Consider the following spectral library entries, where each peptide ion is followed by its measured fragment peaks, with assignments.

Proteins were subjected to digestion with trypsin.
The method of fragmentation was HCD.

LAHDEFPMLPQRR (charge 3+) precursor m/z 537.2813
154.6358 117
157.1333 206 a2
175.1194 267 y1
181.1070 172
185.1284 133 b2
187.5605 114
226.1188 139 int(PQ)
229.0987 109 int(PM)
253.0936 245 int(HD)
261.1479 127
278.6693 135 y4 2+
281.0524 149
282.0523 156
299.0626 195
300.0624 247
379.2581 126
416.0386 213
423.8056 145
449.2580 481 y7 2+
475.9050 932 y11 3+
499.5855 171 y12 3+
520.2916 169
522.7921 345 y8 2+
529.2007 173 int(HDEF)
539.3029 313 y4-NH3
556.3275 175 y4
587.3124 397 y9 2+
644.8299 999 y10 2+
713.3551 265 y11 2+
880.4705 166
1014.8208 122
1197.2449 160
ID confidence: firm, 99%